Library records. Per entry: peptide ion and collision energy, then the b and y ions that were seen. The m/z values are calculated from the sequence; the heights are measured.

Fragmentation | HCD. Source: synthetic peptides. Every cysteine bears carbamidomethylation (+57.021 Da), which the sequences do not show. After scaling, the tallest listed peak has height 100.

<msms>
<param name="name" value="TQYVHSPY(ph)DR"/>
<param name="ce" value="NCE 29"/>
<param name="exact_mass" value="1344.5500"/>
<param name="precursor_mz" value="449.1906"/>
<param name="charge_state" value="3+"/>
<mzs>175.119 230.114 290.146 315.156 315.618 358.672 359.134 393.177 427.663 477.197 533.176 558.729 622.758 630.228 717.260 854.319 953.388</mzs>
<intensities>21 30 2 2 21 1 15 3 100 14 8 58 4 82 82 26 2</intensities>
<label>"y1" "b2" "y2" "b5^2+" "y4^2+" "b6^2+" "y5^2+" "b3" "y6^2+" "y7^2+" "y3" "y8^2+" "y9^2+" "y4" "y5" "y6" "y7"</label>
</msms>

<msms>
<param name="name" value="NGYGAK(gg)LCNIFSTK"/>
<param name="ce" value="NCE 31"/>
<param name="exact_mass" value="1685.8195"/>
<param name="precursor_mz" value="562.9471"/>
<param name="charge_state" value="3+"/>
<mzs>147.113 172.072 248.160 298.176 335.135 335.193 392.156 435.213 482.261 491.755 595.345 612.824 648.342 676.853 709.388 758.385 786.896 869.419 982.503 1224.641</mzs>
<intensities>42 43 17 4 37 47 4 9 100 7 30 40 21 60 60 40 25 77 57 4</intensities>
<label>"y1" "b2" "y2" "y5^2+" "b3" "y3" "b4" "y7^2+" "y4" "y8^2+" "y5" "y9^2+" "y10^2+" "y11^2+" "y6" "y12^2+" "y13^2+" "y7" "y8" "y9"</label>
</msms>

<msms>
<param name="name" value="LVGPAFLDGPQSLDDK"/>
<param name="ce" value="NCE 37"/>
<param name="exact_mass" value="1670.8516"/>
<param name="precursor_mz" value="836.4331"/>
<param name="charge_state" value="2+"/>
<mzs>147.113 213.160 262.140 270.181 377.167 438.271 490.251 544.267 577.283 585.340 701.846 705.341 802.394 859.416 974.443 1087.527 1234.595 1305.632 1402.685 1459.706</mzs>
<intensities>13 17 36 7 27 2 18 9 47 4 2 3 31 100 58 38 24 11 3 9</intensities>
<label>"y1" "b2" "y2" "b3" "y3" "b5" "y4" "y10^2+" "y5" "b6" "y13^2+" "y6" "y7" "y8" "y9" "y10" "y11" "y12" "y13" "y14"</label>
</msms>

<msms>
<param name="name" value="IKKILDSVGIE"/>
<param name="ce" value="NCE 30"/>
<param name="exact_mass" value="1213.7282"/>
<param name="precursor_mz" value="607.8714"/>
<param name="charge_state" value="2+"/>
<mzs>148.060 242.186 261.145 318.166 370.281 417.234 449.292 477.803 504.266 534.345 551.329 596.449 619.293 711.476 732.377 798.508 897.577 954.598 973.556 1067.682 1101.651</mzs>
<intensities>91 23 37 19 11 6 7 43 5 54 11 23 5 17 4 9 37 100 25 29 4</intensities>
<label>"y1" "b2" "y2" "y3" "b3" "y4" "b8^2+" "b9^2+" "y5" "b10^2+" "y10^2+" "b5" "y6" "b6" "y7" "b7" "b8" "b9" "y9" "b10" "y10"</label>
</msms>